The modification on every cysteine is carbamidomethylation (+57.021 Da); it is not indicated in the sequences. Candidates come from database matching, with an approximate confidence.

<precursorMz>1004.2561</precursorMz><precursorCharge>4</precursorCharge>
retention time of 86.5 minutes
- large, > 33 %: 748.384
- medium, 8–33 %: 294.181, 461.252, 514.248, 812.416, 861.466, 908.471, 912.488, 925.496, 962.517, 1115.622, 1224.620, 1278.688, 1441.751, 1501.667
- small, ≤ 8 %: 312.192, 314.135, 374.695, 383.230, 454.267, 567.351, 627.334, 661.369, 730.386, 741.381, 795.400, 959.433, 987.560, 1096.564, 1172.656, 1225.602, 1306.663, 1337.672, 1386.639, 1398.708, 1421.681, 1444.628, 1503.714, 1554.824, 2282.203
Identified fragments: y(7) (748.384), y(9) (962.517), b(8) (812.416), int. PIT-H2O (294.181), y(8) (861.466), b(12)-H2O (1224.620), b(9)-NH3 (908.471), b(9) (925.496), b(5) (514.248), y(7)++ (374.695), b(6) (627.334), b(8)-NH3 (795.400), b(27)++ (1421.681), y(7)-H2O (730.386), y(11) (1172.656), b(12)-NH3 (1225.602), b(14) (1398.708), int. PTD (314.135), int. PIT (312.192), b(7) (741.381), b(25)++ (1306.663)
Best candidate: SPTDLLNALSETVGPDTTAPHFAYIDDPITIPSTQSTK
Assignment confidence: probable, 90%
Other candidates: none found
PTMs: none
Formula: C177H277N43O63
Calculated mass: 4012.9793 Da
Explained intensity: 65%
Neutral mass: 4012.995 Da
Order not fixed by the main ion series: S1-L5, S10-G14, P15-I25, P28-I29, P32-K38

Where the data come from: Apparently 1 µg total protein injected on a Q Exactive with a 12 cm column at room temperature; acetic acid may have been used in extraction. The proteins underwent trypsin digestion. The experiment used HCD for fragmentation.